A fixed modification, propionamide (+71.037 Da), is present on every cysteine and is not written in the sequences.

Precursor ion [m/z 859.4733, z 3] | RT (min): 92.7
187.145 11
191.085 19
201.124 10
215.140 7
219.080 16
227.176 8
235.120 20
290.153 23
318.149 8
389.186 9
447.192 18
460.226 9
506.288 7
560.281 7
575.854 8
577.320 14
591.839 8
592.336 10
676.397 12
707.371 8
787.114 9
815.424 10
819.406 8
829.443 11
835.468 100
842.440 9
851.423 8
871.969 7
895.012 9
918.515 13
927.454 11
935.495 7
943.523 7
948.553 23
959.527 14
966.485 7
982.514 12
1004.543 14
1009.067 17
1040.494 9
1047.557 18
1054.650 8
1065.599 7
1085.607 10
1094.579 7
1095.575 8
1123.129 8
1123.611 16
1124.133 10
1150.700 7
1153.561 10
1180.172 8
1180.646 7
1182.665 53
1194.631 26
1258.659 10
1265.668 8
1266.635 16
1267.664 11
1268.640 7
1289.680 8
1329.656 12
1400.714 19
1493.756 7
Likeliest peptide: SMLDIVEHDLLKPHLPSVTYLR (prob. 99%)
PTMs: none; Formula: C117H190N30O33S; Calculated mass: 2575.3832 Da; Backbone bonds with an ion: 12 of 21; Protein match: TATA-binding protein-associated factor 172 (BTAF1, O14981); Precursor neutral mass: 2575.398 Da
Identified fragments:
y7 835.468
y10 1182.665
y8 948.553
int(PH) 235.120
a2 191.085
b4 447.192
y17^2 1009.067
b2 219.080
b11 1266.635
b18-NH3^2 1004.543
y16^2 959.527
y10^2 iso1 592.336
y9 1085.607
b10 1153.561
int(VT) 201.124
y15^2 895.012
y19^2 1123.129
y10^2 591.839
int(LL) 227.176
b5 560.281
y18^2 1065.599

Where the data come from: The sample analysed here came from Homo sapiens. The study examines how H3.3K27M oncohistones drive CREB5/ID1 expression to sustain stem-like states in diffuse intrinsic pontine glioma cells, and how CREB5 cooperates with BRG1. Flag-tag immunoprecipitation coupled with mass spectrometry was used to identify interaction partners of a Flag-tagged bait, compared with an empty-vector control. Recorded for this sample: material: anti-Flag immunoprecipitate from whole-cell lysate; extract: Flag affinity pull-down, SDS-PAGE gel bands. The digesting enzyme was trypsin. Instrument: Q Exactive HF, HCD.